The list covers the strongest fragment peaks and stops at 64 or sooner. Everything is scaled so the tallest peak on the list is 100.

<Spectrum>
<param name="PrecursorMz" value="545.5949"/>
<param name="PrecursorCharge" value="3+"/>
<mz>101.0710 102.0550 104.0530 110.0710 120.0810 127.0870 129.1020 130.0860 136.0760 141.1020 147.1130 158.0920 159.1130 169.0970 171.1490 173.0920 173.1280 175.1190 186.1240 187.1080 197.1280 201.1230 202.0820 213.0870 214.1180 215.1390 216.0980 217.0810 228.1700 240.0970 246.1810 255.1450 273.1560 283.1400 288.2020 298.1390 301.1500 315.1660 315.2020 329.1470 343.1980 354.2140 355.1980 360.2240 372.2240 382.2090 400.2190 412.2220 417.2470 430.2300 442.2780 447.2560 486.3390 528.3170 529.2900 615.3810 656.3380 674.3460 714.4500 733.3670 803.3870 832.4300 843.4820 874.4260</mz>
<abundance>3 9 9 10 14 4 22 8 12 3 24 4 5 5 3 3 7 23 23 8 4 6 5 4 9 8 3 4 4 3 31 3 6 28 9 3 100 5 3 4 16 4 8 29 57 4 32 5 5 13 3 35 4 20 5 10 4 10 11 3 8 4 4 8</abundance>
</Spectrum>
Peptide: VTNVSEMAEEQELR
Confidence: 0.99
Not ruled out: n/a
Mods: none
Theoretical neutral mass: 1633.7618 Da
Mass error: +0.7 ppm
Matched intensity: 20%
Backbone bonds with an ion: 9 of 13
Protein's organism: Neurospora crassa
Order taken from the database: V1-T2, V4-M7
Peak identities: 101.0710 = imm. Q, 102.0550 = imm. E, 104.0530 = imm. M, 158.0920 = y1-NH3, 173.1280 = a2, 175.1190 = y1, 201.1230 = b2, 273.1560 = y4++, 288.2020 = y2, 298.1390 = b3-NH3, 315.1660 = b3, 400.2190 = y3-NH3, 417.2470 = y3, 656.3380 = y5-H2O, 674.3460 = y5, 803.3870 = y6, 874.4260 = y7

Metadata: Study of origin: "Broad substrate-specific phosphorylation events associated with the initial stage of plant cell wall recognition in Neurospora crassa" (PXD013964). The sample comes from Neurospora crassa. Sample details: strain: FGSC 2489; genotype: wild type; medium: Vogel's salts, pre-grown on 2% sucrose; treatment: glucomannodextrins; dose: 2 mM; time: 2 minute. Proteins were cut into peptides with trypsin. Acquisition instrument: Q Exactive.